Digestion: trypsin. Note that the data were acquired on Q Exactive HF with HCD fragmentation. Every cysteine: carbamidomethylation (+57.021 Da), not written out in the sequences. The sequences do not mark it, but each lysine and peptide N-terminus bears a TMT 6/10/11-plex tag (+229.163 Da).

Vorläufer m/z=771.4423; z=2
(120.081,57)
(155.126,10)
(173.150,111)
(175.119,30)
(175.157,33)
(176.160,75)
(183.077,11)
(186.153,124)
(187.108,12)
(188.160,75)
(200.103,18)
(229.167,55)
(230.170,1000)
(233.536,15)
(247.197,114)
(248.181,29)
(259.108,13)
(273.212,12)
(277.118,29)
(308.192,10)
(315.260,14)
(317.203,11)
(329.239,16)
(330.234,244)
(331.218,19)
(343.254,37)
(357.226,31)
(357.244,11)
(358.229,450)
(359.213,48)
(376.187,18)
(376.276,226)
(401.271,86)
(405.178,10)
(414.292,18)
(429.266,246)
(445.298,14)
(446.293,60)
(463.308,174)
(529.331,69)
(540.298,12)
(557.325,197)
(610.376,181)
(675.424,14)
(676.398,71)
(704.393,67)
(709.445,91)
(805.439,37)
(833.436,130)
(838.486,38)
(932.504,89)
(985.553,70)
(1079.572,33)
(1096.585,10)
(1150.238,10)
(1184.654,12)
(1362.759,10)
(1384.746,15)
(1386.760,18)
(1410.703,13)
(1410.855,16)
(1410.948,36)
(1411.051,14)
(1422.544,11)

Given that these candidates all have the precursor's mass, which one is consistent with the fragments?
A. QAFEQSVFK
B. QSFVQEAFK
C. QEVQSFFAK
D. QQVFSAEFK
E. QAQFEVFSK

Answer: E

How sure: confident, 99%
Interpreted peaks: 230.170: tag ion, 358.229: b1, 429.266: b2, 330.234: a1, 376.276: y1, 557.325: b3, 610.376: y3, 463.308: y2, 833.436: b5, 709.445: y4, 932.504: b6, 401.271: a2, 676.398: a4, 985.553: y6, 529.331: a3, 704.393: b4, 120.081: immonium F, 838.486: y5, 805.439: a5, 1079.572: b7, 277.118: FE internal, 376.187: FEV internal, 200.103: AQ internal, 445.298: y2-H2O, 259.108: FE-H2O internal, 1184.654: y8, 540.298: b3-NH3, 1096.585: y7-NH3, 405.178: QFE internal